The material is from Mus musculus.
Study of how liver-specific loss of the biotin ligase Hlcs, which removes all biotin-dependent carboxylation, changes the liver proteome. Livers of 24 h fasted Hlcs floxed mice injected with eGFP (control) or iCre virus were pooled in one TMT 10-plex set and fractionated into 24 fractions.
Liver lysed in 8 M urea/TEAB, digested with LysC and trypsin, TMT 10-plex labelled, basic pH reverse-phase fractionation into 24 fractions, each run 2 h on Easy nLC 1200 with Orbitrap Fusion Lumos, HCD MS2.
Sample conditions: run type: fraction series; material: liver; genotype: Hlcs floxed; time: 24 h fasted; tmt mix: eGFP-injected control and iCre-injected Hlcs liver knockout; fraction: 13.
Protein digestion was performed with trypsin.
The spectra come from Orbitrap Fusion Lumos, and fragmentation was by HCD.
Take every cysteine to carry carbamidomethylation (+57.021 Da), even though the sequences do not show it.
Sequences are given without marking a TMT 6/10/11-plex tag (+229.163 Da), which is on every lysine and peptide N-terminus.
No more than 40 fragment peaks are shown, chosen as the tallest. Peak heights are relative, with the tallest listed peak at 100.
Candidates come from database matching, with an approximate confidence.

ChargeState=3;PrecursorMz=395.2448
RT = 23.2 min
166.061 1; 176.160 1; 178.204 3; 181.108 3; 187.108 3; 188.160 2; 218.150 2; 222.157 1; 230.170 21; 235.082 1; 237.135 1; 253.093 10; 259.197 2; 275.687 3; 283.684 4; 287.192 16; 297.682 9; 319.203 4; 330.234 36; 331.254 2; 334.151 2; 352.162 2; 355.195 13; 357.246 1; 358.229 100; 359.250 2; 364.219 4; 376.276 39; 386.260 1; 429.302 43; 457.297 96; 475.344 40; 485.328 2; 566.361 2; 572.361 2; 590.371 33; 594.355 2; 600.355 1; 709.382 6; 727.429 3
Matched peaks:
* 230.170 = whole tag
* 237.135 = int VH
* 253.093 = int HD
* 259.197 = a1
* 287.192 = b1
* 297.682 = b4++
* 330.234 = a2
* 352.162 = int VHD
* 355.195 = b5++
* 358.229 = b2
* 359.250 = y1-NH3
* 364.219 = y4++
* 376.276 = y1
* 429.302 = a3
* 457.297 = b3
* 475.344 = y2
* 566.361 = a4
* 572.361 = y3-H2O
* 590.371 = y3
* 594.355 = b4
* 709.382 = b5
* 727.429 = y4
Peptide matches: {"GAVHDVK": "very strong, 99%"}
Modified residues: only the fixed ones
Theoretical neutral mass: 1182.7127 Da
Intensity explained: 93%
Bond coverage: 6 of 6
Protein's organism: Homo sapiens
Precursor neutral mass: 1182.713 Da